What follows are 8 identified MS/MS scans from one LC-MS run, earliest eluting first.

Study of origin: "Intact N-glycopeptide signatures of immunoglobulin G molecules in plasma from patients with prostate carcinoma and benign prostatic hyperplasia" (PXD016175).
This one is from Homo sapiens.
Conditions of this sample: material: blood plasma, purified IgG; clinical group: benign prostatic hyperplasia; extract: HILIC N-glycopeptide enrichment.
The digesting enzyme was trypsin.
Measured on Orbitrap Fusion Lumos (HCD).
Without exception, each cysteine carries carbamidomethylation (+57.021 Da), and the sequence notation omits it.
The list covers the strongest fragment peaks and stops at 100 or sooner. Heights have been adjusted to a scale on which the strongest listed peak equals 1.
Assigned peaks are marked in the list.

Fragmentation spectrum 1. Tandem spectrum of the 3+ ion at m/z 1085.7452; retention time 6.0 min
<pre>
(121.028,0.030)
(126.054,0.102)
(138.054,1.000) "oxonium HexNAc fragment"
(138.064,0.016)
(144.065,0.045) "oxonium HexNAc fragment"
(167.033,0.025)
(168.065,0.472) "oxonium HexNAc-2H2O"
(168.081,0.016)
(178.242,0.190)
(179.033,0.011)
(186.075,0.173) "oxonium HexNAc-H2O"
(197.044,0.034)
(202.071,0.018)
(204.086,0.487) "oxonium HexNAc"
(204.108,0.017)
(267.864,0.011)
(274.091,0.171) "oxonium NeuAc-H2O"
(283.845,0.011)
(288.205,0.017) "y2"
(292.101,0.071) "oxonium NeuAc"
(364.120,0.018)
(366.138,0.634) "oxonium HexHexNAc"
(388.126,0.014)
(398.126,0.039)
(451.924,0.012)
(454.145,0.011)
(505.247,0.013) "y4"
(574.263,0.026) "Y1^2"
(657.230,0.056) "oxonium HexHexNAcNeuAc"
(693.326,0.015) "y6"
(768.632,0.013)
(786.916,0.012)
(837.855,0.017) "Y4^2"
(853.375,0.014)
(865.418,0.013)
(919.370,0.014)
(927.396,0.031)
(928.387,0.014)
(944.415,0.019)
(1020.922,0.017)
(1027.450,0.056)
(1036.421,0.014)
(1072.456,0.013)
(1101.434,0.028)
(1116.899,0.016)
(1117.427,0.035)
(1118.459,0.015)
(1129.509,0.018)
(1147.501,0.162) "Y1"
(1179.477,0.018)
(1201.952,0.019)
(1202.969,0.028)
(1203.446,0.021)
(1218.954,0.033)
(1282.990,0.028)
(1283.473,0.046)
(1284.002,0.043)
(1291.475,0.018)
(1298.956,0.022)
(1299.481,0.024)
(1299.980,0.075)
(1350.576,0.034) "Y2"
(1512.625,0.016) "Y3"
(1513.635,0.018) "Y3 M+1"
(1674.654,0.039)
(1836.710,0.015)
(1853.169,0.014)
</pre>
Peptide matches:
1) HNSTGCLR, glycosylated (about 2310 Da of glycan, composition uncertain), taking the precursor as the M+1 isotope peak, probability 0.90

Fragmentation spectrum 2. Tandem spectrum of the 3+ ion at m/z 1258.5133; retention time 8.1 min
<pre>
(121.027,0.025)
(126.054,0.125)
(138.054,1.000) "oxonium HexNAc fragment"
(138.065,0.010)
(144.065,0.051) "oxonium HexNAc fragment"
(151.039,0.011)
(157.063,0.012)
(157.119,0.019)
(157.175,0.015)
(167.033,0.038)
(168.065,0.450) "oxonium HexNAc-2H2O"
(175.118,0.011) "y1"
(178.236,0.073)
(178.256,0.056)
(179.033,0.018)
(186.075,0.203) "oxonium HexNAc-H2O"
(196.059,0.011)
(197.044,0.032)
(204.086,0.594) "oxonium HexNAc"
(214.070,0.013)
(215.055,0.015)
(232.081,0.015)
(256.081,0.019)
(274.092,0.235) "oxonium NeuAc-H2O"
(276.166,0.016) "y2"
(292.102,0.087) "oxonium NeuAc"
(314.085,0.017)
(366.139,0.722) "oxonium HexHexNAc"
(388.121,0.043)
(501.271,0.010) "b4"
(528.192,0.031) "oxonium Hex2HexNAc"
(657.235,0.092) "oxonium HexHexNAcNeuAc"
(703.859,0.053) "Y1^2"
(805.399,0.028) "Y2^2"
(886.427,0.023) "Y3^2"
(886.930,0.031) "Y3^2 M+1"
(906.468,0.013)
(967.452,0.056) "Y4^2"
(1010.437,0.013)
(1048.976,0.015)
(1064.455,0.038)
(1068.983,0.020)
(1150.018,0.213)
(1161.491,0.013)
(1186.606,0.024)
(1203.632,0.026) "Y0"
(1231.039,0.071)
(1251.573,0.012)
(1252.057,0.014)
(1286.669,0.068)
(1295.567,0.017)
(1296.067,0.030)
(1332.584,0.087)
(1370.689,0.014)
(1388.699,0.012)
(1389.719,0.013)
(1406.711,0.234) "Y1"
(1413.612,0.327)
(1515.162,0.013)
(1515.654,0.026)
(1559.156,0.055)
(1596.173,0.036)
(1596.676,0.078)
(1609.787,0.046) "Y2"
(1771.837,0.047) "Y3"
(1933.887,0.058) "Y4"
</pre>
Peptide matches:
1) KKEDALN[+2569.9046]ETR, probability 0.90
Formula: C147H245N23O90; Explained intensity: 70%; Bond coverage: 3 of 9; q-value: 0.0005; Taxon: Homo sapiens; Stretches of unproven order: K1-D4, A5-E8

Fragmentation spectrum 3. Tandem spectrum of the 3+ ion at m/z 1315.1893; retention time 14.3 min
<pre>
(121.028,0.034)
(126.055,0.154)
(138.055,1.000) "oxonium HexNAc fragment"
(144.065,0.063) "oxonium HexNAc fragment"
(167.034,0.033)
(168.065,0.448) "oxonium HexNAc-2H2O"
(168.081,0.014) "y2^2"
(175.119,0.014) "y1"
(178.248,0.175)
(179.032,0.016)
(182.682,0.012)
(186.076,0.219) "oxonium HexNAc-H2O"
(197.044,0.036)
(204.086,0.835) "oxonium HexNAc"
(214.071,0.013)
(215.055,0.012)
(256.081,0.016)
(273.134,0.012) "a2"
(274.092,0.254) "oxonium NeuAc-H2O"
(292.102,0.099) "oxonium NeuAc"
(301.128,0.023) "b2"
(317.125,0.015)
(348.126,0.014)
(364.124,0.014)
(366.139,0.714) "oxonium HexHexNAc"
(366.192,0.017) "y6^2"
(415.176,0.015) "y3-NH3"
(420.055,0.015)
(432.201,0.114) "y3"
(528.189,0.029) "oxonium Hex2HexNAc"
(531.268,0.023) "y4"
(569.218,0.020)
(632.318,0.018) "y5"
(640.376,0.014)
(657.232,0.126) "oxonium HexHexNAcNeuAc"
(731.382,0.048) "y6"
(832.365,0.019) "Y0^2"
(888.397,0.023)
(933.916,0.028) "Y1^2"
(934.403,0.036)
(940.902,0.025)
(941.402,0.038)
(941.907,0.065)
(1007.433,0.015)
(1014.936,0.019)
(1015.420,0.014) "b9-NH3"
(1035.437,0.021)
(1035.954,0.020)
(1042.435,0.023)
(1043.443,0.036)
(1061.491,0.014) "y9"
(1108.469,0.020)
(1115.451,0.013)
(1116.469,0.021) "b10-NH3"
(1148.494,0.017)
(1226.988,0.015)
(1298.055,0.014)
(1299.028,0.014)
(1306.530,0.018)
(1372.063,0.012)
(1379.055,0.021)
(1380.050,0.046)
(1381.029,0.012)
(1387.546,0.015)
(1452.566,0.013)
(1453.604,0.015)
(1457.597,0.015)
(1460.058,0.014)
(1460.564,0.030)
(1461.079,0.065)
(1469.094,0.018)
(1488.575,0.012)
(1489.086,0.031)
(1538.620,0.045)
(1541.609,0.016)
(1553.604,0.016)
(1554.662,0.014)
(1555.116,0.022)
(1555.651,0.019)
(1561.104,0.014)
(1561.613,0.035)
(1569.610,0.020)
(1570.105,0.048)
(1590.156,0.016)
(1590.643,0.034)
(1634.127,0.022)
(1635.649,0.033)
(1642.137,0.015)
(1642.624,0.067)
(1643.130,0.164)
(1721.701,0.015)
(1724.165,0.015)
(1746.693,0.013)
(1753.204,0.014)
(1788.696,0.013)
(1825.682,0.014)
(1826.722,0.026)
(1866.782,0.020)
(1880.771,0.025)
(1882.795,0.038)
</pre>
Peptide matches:
1) HYTN[+2278.8092]SSQDVTVPCR via the M+1 peak, probability 0.90
Formula: C155H248N28O88S; Explained intensity: 66%; Bond coverage: 8 of 13; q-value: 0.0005; Stretches of unproven order: H1-Y2, T3-S5, S6-D8

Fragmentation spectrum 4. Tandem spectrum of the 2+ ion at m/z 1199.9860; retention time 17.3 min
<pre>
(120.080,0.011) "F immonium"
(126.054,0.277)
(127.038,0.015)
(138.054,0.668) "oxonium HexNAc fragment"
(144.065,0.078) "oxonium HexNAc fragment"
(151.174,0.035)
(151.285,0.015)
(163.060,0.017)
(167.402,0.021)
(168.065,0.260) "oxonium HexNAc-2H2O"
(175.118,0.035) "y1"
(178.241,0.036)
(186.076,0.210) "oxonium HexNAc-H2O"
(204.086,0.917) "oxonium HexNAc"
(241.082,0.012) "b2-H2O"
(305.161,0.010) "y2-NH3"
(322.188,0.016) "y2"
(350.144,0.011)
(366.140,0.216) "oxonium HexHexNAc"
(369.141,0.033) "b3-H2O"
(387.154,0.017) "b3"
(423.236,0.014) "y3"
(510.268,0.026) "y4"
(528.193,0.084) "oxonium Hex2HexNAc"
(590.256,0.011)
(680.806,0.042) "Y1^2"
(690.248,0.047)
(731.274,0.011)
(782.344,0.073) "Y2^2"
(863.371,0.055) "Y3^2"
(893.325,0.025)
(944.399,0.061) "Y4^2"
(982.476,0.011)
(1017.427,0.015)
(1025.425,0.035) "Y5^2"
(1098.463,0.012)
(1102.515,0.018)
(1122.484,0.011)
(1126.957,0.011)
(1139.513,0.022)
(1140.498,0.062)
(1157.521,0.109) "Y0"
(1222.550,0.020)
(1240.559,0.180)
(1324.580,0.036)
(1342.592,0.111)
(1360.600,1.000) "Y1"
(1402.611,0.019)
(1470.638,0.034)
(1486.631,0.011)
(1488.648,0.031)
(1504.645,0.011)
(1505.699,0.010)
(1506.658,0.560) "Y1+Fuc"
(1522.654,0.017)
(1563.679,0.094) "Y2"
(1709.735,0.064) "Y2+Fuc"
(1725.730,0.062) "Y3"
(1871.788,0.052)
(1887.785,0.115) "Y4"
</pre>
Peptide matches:
1) EEQFN[+1241.4545]STFR, probability 0.90
Formula: C98H151N17O52; Explained intensity: 80%; Bond coverage: 5 of 8; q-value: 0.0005; Taxon: Homo sapiens; Stretches of unproven order: E1-Q3, F4-N5

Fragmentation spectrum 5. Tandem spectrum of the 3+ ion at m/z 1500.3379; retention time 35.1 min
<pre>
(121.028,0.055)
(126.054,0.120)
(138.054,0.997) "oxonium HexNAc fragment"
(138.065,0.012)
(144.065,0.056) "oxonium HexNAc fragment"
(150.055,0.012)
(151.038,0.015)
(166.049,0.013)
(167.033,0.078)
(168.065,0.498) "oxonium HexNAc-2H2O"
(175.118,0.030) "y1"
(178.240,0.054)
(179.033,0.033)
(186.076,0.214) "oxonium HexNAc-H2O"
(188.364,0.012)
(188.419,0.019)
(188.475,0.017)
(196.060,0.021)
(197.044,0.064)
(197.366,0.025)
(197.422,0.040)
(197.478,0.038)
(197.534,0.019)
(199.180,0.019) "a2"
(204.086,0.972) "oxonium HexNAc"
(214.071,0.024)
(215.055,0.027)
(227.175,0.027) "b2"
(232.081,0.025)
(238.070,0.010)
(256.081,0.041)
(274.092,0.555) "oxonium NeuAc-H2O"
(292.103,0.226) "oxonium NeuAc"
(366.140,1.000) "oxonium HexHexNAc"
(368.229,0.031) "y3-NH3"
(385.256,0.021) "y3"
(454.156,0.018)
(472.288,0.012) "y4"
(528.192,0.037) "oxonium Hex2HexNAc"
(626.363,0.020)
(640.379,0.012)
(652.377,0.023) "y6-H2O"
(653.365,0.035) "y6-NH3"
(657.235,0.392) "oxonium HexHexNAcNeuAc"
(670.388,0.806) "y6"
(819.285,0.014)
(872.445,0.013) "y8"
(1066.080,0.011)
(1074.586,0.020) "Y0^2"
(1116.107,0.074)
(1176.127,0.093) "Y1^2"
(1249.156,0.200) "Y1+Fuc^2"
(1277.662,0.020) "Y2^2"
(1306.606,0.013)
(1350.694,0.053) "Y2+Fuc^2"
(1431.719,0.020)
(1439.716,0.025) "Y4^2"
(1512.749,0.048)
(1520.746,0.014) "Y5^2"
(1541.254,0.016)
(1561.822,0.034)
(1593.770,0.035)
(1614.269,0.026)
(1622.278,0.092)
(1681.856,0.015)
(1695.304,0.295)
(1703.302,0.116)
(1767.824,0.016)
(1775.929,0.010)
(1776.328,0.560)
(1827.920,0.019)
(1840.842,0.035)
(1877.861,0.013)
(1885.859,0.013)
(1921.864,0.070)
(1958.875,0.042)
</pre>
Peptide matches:
1) IIVPLNNREN[+2350.8304]ISDPTSPLR, probability 0.90
Formula: C183H304N34O95; Explained intensity: 73%; Bond coverage: 6 of 18; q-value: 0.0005; Taxon: Homo sapiens; Stretches of unproven order: V3-I11, S12-D13, P14-T15, P17-L18

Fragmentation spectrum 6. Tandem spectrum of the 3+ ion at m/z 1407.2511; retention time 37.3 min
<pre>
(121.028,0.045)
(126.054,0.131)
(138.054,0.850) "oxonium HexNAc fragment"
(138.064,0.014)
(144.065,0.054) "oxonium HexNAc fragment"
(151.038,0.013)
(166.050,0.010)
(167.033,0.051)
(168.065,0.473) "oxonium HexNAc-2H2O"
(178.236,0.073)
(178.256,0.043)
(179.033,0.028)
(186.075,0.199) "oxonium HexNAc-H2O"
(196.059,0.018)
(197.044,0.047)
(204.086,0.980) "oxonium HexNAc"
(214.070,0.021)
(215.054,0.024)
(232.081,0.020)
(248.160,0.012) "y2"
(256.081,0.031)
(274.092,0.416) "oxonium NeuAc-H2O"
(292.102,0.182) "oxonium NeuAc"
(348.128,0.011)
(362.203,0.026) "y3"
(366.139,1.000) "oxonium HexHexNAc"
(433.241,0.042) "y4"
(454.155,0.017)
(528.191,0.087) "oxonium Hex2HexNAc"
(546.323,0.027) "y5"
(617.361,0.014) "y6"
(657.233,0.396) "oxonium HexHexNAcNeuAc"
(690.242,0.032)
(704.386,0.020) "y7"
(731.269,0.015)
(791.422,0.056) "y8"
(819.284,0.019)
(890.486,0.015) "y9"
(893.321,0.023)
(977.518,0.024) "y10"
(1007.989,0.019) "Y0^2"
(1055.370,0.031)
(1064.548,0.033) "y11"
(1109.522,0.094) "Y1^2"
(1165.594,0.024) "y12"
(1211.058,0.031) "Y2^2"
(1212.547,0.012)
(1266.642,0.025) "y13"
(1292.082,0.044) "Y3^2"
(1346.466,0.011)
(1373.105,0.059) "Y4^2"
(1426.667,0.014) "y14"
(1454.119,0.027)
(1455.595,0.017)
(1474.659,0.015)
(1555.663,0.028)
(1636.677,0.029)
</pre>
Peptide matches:
1) VIDFN[+2204.7724]CTTSSVSSALANTK, probability 0.90
Formula: C168H275N29O93S; Explained intensity: 86%; Bond coverage: 13 of 18; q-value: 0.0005; Taxon: Homo sapiens; Stretches of unproven order: V1-N5, T18-K19

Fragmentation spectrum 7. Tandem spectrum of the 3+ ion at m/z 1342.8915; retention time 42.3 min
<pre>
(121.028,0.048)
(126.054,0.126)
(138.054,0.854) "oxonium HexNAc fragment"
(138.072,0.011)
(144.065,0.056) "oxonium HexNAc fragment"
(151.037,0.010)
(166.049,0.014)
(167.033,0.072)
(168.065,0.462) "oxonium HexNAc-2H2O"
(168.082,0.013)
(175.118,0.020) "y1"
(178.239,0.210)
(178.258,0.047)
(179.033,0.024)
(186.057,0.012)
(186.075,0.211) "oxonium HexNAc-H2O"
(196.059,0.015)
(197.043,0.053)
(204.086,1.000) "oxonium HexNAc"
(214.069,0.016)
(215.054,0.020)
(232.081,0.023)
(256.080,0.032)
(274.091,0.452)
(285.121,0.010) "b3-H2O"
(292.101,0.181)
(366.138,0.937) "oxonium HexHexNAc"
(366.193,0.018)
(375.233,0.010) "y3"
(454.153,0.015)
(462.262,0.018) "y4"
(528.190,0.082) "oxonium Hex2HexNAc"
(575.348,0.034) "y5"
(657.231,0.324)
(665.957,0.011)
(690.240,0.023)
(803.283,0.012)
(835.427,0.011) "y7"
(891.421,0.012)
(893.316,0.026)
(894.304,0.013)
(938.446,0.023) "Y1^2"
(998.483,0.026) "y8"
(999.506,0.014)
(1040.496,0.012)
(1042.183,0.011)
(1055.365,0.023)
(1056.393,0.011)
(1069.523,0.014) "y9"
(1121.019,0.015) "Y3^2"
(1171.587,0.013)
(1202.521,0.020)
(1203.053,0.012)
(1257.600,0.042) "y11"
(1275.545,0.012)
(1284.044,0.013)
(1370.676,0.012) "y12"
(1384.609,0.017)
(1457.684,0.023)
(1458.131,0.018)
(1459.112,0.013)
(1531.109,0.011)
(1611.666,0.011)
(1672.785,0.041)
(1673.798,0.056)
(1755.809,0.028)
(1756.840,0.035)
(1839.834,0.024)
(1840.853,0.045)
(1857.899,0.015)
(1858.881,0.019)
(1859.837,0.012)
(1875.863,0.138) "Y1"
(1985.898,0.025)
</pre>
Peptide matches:
1) NTSISTAYMELSSLR plus an N-glycan near 2353 Da; its composition is open, taking the precursor as the M+1 isotope peak, probability 0.90

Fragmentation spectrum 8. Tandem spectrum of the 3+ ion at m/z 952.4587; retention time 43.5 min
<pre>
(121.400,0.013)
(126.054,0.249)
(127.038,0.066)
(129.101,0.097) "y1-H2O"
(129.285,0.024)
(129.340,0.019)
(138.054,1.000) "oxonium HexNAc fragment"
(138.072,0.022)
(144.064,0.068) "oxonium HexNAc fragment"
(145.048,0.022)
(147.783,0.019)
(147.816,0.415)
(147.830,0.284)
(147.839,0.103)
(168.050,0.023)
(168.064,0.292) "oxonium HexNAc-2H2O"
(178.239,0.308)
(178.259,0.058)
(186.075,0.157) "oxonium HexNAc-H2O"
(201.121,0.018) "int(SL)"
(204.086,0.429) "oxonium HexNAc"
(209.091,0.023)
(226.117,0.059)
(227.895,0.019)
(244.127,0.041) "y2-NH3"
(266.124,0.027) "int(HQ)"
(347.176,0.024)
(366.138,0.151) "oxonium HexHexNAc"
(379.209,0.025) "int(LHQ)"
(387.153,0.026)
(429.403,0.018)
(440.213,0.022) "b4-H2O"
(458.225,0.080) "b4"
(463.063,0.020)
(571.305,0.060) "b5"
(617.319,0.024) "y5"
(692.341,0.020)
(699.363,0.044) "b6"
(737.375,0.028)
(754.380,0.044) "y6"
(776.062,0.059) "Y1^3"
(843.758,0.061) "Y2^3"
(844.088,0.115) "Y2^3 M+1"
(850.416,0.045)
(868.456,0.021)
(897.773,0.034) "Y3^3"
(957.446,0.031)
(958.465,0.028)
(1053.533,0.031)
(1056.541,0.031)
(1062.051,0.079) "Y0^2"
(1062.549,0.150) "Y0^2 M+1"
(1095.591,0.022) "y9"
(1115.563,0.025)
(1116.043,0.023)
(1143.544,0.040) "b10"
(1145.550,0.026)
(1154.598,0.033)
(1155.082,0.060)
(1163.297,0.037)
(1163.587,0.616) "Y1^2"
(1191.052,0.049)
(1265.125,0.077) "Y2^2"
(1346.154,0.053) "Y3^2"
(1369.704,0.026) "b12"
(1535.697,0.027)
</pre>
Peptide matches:
1) VDKDLQSLEDILHQVEN[+730.2644]K via the M+2 peak, probability 0.90
Formula: C119H197N27O53; Explained intensity: 63%; Bond coverage: 7 of 17; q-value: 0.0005; Taxon: Homo sapiens; Stretches of unproven order: V1-D4, S7-E9, Q14-K18